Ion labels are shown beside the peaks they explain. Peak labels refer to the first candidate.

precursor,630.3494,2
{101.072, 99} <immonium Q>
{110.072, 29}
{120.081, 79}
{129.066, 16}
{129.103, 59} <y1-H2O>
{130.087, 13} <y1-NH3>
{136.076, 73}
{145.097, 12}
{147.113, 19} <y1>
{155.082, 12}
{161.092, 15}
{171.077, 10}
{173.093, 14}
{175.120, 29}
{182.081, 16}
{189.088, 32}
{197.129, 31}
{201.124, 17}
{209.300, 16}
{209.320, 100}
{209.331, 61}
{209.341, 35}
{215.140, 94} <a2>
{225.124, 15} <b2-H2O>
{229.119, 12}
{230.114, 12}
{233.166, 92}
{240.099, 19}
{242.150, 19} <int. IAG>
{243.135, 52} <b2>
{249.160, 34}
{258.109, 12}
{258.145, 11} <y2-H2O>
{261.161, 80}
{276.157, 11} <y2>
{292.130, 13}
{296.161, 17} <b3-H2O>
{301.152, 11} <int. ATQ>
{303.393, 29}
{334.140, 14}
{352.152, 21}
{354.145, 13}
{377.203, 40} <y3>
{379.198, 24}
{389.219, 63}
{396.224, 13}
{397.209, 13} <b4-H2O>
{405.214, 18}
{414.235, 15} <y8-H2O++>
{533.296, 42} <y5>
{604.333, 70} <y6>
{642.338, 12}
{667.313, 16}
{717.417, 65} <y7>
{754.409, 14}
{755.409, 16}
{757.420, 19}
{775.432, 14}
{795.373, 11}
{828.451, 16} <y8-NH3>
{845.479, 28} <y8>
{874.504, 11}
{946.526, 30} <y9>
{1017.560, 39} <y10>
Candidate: ELATQIAGVTEK
Chance of being right: 99%
Not ruled out: nothing close
PTMs: none | Elemental formula: C54H94N14O20 | Matched intensity: 40% | Cleavages seen: 9 of 11 | Source protein: DEAD box protein 21E2 (Dbp21E2, Q9VPT3)

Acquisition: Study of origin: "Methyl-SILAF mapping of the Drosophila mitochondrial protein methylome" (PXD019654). The sample comes from Drosophila melanogaster. The study maps mitochondrial protein methylation in Drosophila larvae using stable isotope labelling of amino acids in flies (methyl-SILAF) on holidic food. These runs appear to test whether folate species contribute methyl groups to proteins: larvae were fed heavy-labelled serine and total lysates were compared with a background run. Protease for the digest: trypsin. Method used for fragmentation: HCD.